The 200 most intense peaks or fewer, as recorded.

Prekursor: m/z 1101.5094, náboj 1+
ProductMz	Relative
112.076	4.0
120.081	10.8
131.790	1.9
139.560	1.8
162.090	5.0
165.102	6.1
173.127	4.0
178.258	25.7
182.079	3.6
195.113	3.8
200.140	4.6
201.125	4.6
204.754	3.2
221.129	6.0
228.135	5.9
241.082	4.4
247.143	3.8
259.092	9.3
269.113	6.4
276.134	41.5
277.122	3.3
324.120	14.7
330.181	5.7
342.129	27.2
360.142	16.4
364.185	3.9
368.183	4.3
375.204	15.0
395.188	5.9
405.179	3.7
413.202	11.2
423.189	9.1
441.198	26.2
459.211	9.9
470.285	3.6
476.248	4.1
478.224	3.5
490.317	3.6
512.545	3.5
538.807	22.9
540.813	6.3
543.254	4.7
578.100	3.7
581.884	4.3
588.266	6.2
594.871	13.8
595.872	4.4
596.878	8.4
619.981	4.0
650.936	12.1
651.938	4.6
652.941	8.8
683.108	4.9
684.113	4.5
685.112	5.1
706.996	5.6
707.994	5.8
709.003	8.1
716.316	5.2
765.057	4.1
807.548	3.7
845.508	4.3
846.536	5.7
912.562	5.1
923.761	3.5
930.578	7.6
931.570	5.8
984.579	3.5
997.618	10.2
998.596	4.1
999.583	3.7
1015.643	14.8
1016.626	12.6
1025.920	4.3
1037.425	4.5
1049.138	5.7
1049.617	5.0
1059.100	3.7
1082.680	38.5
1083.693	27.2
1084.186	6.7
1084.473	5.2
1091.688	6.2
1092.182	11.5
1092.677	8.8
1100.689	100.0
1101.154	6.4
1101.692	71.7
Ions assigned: imm(F) at 120.081, y1 at 182.079, b2 at 259.092, y2 at 269.113, b3 at 360.142, y3 at 368.183, b4-H2O at 441.198, b4 at 459.211, y4-H2O at 478.224, b5-H2O at 588.266, b6-H2O at 716.316, prec-NH3 at 1084.473
Candidates:
* EETVFQVSY (high)
PTMs: none
Error: -0.4 ppm
Organism: Homo sapiens
Neutral mass: 1100.502 Da
Residues whose order the peaks leave open: F5-Q6

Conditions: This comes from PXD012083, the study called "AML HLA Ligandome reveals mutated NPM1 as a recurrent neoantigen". The analysed material came from Homo sapiens. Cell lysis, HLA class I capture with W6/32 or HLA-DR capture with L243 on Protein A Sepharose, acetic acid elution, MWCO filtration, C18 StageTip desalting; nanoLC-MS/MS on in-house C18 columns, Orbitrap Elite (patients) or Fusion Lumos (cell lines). Conditions of this sample: clinical group: acute myeloid leukemia; extract: HLA-bound peptides (immunoprecipitation). Note that the peptides were measured with no protease digestion. Acquired with HCD fragmentation.